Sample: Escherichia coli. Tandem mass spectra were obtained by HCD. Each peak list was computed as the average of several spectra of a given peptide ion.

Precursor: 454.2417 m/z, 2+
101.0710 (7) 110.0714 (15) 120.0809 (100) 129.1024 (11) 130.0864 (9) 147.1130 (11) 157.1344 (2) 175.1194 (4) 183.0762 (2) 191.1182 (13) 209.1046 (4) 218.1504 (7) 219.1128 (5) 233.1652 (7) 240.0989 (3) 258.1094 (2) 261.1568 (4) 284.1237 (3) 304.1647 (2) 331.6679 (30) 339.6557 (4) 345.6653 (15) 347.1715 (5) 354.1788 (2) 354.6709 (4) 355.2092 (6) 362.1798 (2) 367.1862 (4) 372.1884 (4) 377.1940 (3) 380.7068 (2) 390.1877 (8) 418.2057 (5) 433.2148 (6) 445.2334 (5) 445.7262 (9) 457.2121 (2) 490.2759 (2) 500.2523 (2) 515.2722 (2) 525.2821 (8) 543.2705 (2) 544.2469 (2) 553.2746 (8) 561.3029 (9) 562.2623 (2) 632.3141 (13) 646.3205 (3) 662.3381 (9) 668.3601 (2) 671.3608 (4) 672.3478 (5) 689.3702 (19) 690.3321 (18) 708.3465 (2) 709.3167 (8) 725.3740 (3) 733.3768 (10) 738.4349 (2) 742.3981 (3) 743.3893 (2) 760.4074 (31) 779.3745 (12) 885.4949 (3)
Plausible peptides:
  FAQAIHAK and a sodium ion in place of a proton (+21.982 Da), position not fixed by the fragments - very high, 99%
Protein: Isocitrate lyase (aceA, P0A9G6) | Location: 301-308 | Species: Escherichia coli
Interpreted peaks:
m/z 101.07: Imm-Q
m/z 110.07: Imm-H
m/z 120.08: Imm-F
m/z 191.12: a2
m/z 209.10: internal HA
m/z 219.11: b2
m/z 347.17: b3
m/z 372.19: y7-NH3 2+
m/z 377.19: y3
m/z 380.71: y7 2+
m/z 418.21: b4
m/z 445.23: parent-H2O 2+
m/z 445.73: parent-NH3 2+
m/z 490.28: y4
m/z 668.36: b6
m/z 672.35: y6-NH3
m/z 689.37: y6
m/z 743.39: y7-NH3
m/z 760.41: y7